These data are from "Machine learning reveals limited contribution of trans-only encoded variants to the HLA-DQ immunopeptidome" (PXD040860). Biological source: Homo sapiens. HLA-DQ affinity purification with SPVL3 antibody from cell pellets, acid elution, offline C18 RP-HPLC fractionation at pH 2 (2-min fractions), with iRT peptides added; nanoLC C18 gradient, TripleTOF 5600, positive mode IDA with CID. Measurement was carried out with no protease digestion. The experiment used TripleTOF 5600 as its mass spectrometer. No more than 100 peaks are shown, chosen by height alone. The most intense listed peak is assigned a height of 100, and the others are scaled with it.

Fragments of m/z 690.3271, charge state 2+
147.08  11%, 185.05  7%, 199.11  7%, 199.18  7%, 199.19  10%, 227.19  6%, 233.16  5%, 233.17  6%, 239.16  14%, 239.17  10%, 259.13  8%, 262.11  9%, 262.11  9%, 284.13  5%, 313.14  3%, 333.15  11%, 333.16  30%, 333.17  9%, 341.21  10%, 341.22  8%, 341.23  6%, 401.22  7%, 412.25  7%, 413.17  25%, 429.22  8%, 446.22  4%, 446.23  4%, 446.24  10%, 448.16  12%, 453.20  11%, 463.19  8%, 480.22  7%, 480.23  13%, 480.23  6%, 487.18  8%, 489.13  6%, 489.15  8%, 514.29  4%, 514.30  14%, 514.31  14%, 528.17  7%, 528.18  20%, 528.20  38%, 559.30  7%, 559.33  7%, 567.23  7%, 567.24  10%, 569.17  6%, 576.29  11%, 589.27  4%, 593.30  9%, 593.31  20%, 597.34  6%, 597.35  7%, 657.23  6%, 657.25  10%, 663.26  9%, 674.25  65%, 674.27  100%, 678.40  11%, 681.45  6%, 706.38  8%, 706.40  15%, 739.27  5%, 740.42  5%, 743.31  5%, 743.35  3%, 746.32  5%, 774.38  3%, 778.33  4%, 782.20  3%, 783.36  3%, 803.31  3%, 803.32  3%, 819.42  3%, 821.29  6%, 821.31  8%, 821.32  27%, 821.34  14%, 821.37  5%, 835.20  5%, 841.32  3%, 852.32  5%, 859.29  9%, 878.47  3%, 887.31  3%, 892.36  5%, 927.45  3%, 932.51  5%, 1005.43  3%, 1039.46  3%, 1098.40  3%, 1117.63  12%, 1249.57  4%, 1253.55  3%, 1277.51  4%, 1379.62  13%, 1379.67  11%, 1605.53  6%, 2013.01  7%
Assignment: IINAFFPEGEDQ - 99%
Elemental formula: C63H90N14O21
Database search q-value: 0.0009
Source protein: Calcineurin B homologous protein 1 (CHP1, Q99653)
Position in protein: 66-77
Organism: Homo sapiens
Measured neutral mass: 1378.640 Da
Order taken from the database: I1-N3, P7-E8, G9-E10
Fragment matches: 147.08 y_1+, 199.18 a_2+, 262.11 y_2+, 333.16 int. NAF, 341.22 b_3+, 412.25 b_4+, 413.17 int. PEGE, 446.24 int. INAF, 448.16 y_4+, 480.23 int. NAFF, 528.20 int. PEGED, 559.33 b_5+, 657.23 y_6-NH3+, 674.27 y_6+, 678.40 a_6+, 706.40 b_6+, 803.32 y_7-H2O+, 821.32 y_7+